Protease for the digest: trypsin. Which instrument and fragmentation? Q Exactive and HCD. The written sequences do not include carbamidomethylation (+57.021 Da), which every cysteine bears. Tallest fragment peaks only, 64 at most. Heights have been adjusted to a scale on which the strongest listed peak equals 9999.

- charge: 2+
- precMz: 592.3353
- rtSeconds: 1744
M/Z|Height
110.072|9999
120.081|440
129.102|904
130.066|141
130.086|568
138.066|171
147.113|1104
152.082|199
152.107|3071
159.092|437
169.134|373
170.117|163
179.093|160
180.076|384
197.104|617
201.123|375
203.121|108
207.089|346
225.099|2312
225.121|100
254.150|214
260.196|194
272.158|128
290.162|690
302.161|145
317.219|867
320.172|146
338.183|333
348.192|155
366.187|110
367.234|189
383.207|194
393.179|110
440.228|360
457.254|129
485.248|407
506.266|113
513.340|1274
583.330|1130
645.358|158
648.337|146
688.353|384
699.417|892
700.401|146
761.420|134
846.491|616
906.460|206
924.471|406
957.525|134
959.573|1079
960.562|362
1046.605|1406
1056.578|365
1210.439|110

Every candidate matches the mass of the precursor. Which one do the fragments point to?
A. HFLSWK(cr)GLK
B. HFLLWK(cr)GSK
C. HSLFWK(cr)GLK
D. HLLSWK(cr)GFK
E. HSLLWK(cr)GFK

Best fit: C
b and y ion matches: 8 for A, 2 for B, 12 for C, 2 for D and 6 for E.

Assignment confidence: probable, 90%
Fragment ions:
147.113	y1+
260.196	y2+
317.219	y3+
513.340	y4+
699.417	y5+
846.491	y6+
959.573	y7+
1046.605	y8+
225.099	b2+
338.183	b3+
485.248	b4+
924.471	b7+
129.102	y1-H2O+
130.086	y1-NH3+
207.089	b2-H2O+
320.172	b3-H2O+
906.460	b7-H2O+
197.104	a2+
457.254	a4+
583.330	precursor-H2O++
201.123	internal-SL
254.150	internal-K(cr)G
348.192	internal-SLF
367.234	internal-K(cr)GL
383.207	internal-WK(cr)
440.228	internal-WK(cr)G
110.072	imm(H)
120.081	imm(F)
159.092	imm(W)